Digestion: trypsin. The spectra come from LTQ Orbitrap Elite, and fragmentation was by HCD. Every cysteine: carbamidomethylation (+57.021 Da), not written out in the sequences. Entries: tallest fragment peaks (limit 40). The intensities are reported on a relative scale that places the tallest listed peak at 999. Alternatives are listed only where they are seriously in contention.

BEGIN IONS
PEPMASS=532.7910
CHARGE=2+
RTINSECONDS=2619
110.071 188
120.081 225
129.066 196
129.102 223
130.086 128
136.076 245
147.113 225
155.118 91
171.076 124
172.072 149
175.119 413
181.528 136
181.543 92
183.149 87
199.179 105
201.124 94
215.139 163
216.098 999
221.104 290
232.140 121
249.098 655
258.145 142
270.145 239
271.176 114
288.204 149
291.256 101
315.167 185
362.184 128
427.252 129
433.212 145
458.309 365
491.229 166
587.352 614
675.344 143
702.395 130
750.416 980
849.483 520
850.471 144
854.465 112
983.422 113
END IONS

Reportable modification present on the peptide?
Negative.

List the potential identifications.
TNVYEGLLR
Probability correct: 0.99
Other candidates: -

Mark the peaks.
mz,ion
136.076,imm Y
175.119,y1
216.098,b2
271.176,y2-NH3
288.204,y2
315.167,b3
458.309,y4
587.352,y5
750.416,y6
849.483,y7

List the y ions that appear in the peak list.
y1, y2, y4, y5, y6 and y7.

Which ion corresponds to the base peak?
m/z 216.098 is b2: the first 2 residues (TN), charge 1+.